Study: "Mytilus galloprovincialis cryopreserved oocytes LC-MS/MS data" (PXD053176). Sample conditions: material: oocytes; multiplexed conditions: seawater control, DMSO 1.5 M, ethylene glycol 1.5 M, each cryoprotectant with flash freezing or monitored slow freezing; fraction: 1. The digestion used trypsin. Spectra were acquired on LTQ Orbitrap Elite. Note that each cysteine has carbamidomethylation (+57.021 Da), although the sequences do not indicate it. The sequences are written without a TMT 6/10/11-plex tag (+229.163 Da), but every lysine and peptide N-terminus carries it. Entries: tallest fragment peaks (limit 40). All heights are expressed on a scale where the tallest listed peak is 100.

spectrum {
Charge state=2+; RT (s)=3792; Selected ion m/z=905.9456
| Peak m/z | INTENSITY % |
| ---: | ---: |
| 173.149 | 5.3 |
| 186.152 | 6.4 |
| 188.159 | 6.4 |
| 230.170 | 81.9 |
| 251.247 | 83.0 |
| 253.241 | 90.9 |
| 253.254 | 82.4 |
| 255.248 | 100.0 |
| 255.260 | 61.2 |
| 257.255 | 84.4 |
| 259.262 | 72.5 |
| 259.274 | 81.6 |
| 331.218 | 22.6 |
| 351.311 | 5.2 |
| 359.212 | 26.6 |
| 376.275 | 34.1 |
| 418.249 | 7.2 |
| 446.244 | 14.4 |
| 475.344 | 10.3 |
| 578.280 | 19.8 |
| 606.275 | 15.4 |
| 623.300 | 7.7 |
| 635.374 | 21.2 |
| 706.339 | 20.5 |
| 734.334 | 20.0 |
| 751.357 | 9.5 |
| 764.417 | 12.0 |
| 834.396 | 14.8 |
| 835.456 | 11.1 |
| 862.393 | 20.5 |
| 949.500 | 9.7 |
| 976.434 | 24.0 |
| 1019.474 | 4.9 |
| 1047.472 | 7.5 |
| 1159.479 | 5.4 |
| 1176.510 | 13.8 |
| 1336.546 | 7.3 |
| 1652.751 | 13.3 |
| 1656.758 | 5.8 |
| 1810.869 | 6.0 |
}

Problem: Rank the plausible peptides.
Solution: ESCQQNAECVK
Posterior probability: 0.99

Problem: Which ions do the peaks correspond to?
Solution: y1 +K (376.275), y2 +V (475.344), y3 +C (635.374), y4 +E (764.417), y5 +A (835.456), y6 +N (949.500), b1 +E (359.212), b2 +S (446.244), b3 +C (606.275), b4 +Q (734.334), b5 +Q (862.393), b6 +N (976.434), b7 +A (1047.472), b8 +E (1176.510), b9 +C (1336.546), b8-NH3 (1159.479), a1 (331.218), a2 (418.249), a3 (578.280), a4 (706.339), a5 (834.396), a7 (1019.474), whole tag (230.170)

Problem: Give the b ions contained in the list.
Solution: b1, b2, b3, b4, b5, b6, b7, b8 and b9.

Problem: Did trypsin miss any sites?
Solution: There are none.